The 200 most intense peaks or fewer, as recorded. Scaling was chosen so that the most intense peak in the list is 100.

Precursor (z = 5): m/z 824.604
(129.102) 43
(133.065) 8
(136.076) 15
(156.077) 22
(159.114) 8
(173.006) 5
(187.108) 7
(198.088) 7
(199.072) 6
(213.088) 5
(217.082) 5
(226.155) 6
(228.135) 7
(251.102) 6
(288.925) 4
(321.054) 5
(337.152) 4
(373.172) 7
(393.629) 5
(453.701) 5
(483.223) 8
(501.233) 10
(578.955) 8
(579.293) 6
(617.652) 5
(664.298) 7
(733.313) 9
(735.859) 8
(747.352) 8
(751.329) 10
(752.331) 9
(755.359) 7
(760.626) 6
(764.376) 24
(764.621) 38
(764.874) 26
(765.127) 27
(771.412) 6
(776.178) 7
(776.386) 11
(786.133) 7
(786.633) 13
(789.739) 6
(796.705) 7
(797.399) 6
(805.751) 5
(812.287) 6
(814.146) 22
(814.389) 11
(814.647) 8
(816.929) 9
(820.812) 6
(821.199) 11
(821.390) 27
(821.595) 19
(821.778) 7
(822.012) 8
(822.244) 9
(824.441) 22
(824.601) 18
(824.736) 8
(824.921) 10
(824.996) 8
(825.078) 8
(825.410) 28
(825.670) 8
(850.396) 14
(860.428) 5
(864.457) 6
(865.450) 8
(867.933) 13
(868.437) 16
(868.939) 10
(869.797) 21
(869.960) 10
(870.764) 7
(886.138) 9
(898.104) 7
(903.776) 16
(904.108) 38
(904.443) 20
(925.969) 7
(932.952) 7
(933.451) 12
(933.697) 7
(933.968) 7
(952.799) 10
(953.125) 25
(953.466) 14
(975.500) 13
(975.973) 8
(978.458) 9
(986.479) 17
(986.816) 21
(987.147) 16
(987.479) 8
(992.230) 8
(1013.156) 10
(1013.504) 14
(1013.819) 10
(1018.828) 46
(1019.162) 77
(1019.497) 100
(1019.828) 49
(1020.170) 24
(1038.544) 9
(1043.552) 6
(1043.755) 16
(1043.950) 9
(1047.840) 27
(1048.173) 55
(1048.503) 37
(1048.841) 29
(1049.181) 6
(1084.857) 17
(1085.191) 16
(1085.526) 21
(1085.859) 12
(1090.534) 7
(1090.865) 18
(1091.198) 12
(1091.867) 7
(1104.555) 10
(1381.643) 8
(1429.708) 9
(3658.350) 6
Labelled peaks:
- y1 +H, 156.077
- y7, 771.412
- y9 +GF, 975.500
- y10 +E, 1104.555
- y12 +NY, 1381.643
- y13(2+) +Q, 755.359
- y15(2+) +PK, 867.933
- y15(3+), 578.955
- y23(3+), 903.776
- y24(3+) +F, 952.799
- y25(3+) +T, 986.479
- y26(3+) +P, 1018.828
- y27(3+) +S, 1047.840
- y28(3+) +Q, 1090.534
- b3 +DEK, 373.172
- b4 +Q, 501.233
- b5 +Y, 664.298
- b6 +S, 751.329
- b7 +V, 850.396
- b8 +Q, 978.458
- b22(3+), 870.764
- b4-H2O, 483.223
- b6-H2O, 733.313
- b13-H2O(2+), 747.352
- a2, 217.082
- precursor-NH3(5+), 821.199
- precursor(5+), 824.601
- Imm-Y, 136.076
- y15(3+) 13C, 579.293
- b6 13C, 752.331
- y15(2+) 13C, 868.437
- y15(2+) 13C2, 868.939
- y23(3+) 13C, 904.108
- y23(3+) 13C2, 904.443
- y24(3+) 13C, 953.125
- y24(3+) 13C2, 953.466
- y25(3+) 13C, 986.816
- y25(3+) 13C2, 987.147
- y25(3+) 13C3, 987.479
- y26(3+) 13C, 1019.162
- y26(3+) 13C2, 1019.497
- y26(3+) 13C3, 1019.828
- y27(3+) 13C, 1048.173
- y27(3+) 13C2, 1048.503
- y27(3+) 13C3, 1048.841
- y28(3+) 13C, 1090.865
- y28(3+) 13C2, 1091.198
ID: DEKQYSVQSPTFTSFRPQEEPKQNYEGFTTRVSAH [90%]
Molecular formula: C181H268N50O61 | Backbone bonds with an ion: 17 of 34 | From protein: Talin-1 isoform X1 (LOC113499982, A0A7E5W6Y1) | Residues: 3245-3279 | Measured neutral mass: 4117.984 Da

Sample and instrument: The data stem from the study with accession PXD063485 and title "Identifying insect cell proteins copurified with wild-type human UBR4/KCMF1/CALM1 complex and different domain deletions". Sample from Trichoplusia ni. Conditions of this sample: strain: High Five cells; material: purified recombinant human UBR4/KCMF1/CALM1 complex with copurified insect proteins; extract: HisTrap affinity and size-exclusion purification. enzyme=Asp-N. Acquisition details: instrument Orbitrap Exploris 480, fragmentation HCD.